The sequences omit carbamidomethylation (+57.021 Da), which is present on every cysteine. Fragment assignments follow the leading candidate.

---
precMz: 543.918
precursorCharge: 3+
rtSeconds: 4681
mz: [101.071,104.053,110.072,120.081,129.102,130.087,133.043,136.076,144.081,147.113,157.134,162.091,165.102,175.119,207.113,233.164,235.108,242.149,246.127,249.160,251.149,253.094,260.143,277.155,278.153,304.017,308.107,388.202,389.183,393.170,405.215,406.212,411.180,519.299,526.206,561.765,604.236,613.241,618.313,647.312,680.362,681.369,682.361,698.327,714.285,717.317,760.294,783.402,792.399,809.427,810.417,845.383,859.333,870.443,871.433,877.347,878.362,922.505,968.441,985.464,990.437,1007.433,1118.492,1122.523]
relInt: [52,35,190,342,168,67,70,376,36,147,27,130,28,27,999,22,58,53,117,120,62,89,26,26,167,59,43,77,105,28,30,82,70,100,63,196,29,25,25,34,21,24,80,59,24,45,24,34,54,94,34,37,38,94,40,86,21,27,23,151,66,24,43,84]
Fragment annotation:
101.071	immonium Q
104.053	immonium M
110.072	immonium H
120.081	immonium F
129.102	y1-18
130.087	y1-17
133.043	immonium C(cam)
136.076	immonium Y
147.113	y1
207.113	a2
235.108	b2
242.149	int(LQ)
249.160	int(YL-28)
251.149	int(LH)
253.094	int(HD)
260.143	y2-18
277.155	int(YL)
278.153	y2
308.107	int(FC)
388.202	y3-18
389.183	y3-17
405.215	int(YLQ)
406.212	y3
411.180	int(CLH)
519.299	y4
526.206	int(CLHD)
561.765	y9^2
618.313	y10^2
682.361	y5
698.327	y11^2
783.402	y6
870.443	y7
968.441	y8-17
985.464	y8
1122.523	y9
Suggested sequence: SFCLHDSTYLQMK, confident, 99%
Chemical formula: C71H108N18O22S2
Bond coverage: 11 of 12
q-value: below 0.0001
From protein: Beta-ketoacyl-[acyl-carrier-protein] synthase III (fabH, A0AAI8QI15)
Measured neutral mass: 1628.732 Da

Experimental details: The sample was sourced from Helicobacter cinaedi CCUG 18818 = ATCC BAA-847. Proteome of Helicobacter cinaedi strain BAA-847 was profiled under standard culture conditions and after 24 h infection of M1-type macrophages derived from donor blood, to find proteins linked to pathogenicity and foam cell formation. Sample details: strain: ATCC BAA-847. The peptides result from digestion with trypsin. Which instrument? Q Exactive HF.